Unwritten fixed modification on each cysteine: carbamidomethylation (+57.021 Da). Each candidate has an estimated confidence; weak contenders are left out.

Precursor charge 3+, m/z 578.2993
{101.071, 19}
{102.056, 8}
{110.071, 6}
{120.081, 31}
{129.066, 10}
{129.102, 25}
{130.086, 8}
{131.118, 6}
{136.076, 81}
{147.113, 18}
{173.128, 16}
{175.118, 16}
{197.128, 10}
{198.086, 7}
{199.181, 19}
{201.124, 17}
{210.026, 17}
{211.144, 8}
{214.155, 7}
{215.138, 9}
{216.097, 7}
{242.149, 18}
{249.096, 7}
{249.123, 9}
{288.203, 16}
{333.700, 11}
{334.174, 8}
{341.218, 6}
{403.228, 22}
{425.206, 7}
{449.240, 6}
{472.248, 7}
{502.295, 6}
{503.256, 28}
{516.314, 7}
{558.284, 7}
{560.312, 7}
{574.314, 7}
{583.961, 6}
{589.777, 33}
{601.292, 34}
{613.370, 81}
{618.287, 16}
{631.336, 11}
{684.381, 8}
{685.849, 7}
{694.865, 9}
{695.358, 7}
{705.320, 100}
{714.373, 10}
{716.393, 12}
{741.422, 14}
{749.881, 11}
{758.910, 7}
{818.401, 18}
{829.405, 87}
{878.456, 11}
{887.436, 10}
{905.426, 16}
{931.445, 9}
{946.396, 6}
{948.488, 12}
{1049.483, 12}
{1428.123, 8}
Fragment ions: b_7 at 829.405; immonium Y at 136.076; y_6 at 613.370; b_5 at 601.292; y_1-H2O at 129.102; y_4 at 403.228; immonium Q at 101.071; internal LAG at 242.149; y_1 at 147.113; y_8 at 741.422; b_9 at 1049.483; b_6 at 714.373; immonium E at 102.056; y_1-NH3 at 130.086; b_4 at 472.248; y_11-NH3++ at 558.284; y_5 at 516.314
Candidate: TRVDELDYGAPLAGQK [99%]
Mods: none; Monoisotopic mass: 1731.8792 Da; Precursor mass error: -1.8 ppm; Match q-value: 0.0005; Protein: Succinate dehydrogenase [ubiquinone] flavoprotein subunit, mitochondrial (SdhAL, Q8SX97); Observed mass: 1731.876 Da; Residues whose order the peaks leave open: T1-D4, A13-Q15

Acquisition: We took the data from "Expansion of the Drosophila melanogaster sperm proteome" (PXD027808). Organism of origin: Drosophila melanogaster. The sample: strain: w1118; material: sperm from seminal vesicles; time: 7 days old; medium: cornmeal medium. The protease here was trypsin. Measurements were performed with Q Exactive as the instrument.